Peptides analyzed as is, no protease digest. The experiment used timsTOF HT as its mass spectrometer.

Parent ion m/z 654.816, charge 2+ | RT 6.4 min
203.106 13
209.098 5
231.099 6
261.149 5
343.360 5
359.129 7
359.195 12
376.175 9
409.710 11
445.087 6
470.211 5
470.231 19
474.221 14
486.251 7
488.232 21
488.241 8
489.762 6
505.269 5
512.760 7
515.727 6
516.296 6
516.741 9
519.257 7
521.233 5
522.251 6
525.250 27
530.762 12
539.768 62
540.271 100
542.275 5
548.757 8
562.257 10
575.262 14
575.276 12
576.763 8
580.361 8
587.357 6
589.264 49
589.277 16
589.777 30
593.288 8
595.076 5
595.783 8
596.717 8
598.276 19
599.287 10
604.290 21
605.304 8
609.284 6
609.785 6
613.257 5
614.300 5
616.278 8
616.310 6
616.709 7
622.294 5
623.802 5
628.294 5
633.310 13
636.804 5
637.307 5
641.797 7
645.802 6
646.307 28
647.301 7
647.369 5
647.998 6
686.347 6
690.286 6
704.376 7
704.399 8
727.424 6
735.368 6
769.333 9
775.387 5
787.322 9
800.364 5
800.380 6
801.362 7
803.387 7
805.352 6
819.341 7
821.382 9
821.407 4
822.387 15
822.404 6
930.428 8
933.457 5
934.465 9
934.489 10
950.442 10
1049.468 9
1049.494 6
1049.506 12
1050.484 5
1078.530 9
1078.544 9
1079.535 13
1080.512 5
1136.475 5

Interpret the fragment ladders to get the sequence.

Neutral precursor mass: 1307.617 Da, from m/z 654.816 at charge 2+.

y series read C-terminus first; origin at water plus a proton (19.018):
y2 261.149: +242.131 = possibly E + L/I, or K + N
y3 376.175: +115.026 = D
y5 633.310: +257.135 = possibly A + W, or E + K, or R + T
y7 821.382: +188.072 = possibly G + M, or S + T
y8 950.442: +129.060 = E
y9 1078.530: +128.088 = K
How far from the last y ion to MH+? 230.09 = possibly E + T, or M + V

Starting from a proton (1.007), the b series reads from the N-terminus:
b2 231.099: +230.092 = possibly E + T, or M + V
b3 359.195: +128.096 = K
b4 488.232: +129.037 = E
b5 575.262: +87.030 = S
b7 805.352: +230.090 = possibly E + T, or M + V
b8 933.457: +128.105 = K
What remains between the final b ion and the whole peptide (MH+, less water)? 357.16 = a gap (residues unknown)

The complement of y 633.310 lies 101.06 from b 575.262: T
The complement of y 633.310 lies 129.03 from b 805.352: E

From these steps alone: {230.092}KESTEKD{242.131}.

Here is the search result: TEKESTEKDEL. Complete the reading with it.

230.092: TE, 230.090 by calculation
242.131: EL, 242.127 by calculation
Peptide mass: 1307.609 Da (calculated).

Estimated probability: 99%
Fragment ions:
261.149: y2
376.175: y3
633.310: y5
821.382: y7
950.442: y8
1078.530: y9
539.768: y9^2+
604.290: y10^2+
231.099: b2
359.195: b3
488.232: b4
575.262: b5
805.352: b7
933.457: b8
589.264: b10^2+
486.251: y4-H2O
616.278: y5-NH3
803.387: y7-H2O
530.762: y9-H2O^2+
595.783: y10-NH3^2+
470.231: b4-H2O
203.106: a2
645.802: prec-H2O^2+
646.307: prec-NH3^2+
474.221: int(EKES)